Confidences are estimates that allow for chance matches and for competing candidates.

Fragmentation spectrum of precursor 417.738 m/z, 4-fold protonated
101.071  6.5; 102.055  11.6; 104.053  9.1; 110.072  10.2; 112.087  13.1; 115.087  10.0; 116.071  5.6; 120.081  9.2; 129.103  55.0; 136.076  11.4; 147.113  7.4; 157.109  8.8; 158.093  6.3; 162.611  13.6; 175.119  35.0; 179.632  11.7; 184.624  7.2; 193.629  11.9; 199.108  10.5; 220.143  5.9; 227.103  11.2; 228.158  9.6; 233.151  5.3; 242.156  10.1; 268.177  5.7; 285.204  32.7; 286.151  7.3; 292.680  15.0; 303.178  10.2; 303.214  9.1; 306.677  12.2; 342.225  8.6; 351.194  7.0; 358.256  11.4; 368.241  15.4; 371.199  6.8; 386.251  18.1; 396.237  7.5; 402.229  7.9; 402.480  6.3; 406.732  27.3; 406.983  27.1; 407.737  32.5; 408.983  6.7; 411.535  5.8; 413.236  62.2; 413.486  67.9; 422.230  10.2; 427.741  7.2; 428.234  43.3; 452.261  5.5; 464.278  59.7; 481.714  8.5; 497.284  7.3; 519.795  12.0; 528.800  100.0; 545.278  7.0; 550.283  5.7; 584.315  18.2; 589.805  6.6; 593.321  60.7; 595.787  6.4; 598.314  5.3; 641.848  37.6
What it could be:
1. RKTPEELLRQNQR [0.99]
PTMs: none | Cleavages seen: 10 of 12 | From protein: Charged multivesicular body protein 2a (CHMP2A, O43633) | Residues: 8-20 | Species: Homo sapiens | Order not shown by the fragments: R1-K2, Q10-N11
Marked peaks:
101.071  Imm-Q
102.055  Imm-E
112.087  Imm-R-NH3
157.109  y1-H2O
158.093  y1-NH3
175.119  y1
184.624  b3-H2O++
193.629  b3++
199.108  int. TP
227.103  int. PE
233.151  b4-H2O++
242.156  b4++
268.177  b2-NH3
285.204  b2
286.151  y2-NH3
303.178  y2
306.677  b5++
351.194  y5++
358.256  a3
368.241  b3-H2O
371.199  b6++
386.251  b3
407.737  y6++
413.236  prec-H2O++++
413.486  prec-NH3++++
427.741  b7++
428.234  y10+++
464.278  y7++
519.795  y8-H2O++
528.800  y8++
545.278  y4
584.315  y9-H2O++
593.321  y9++
641.848  y10++

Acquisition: Organism(s): Homo sapiens. Experimental condition: strain: K562; material: cytoplasmic fraction; extract: total protein; method: nanoLC-MS/MS Q Exactive Plus, data-dependent; fraction: unfractionated. Cleaved with trypsin. For these spectra the fragmentation method was HCD.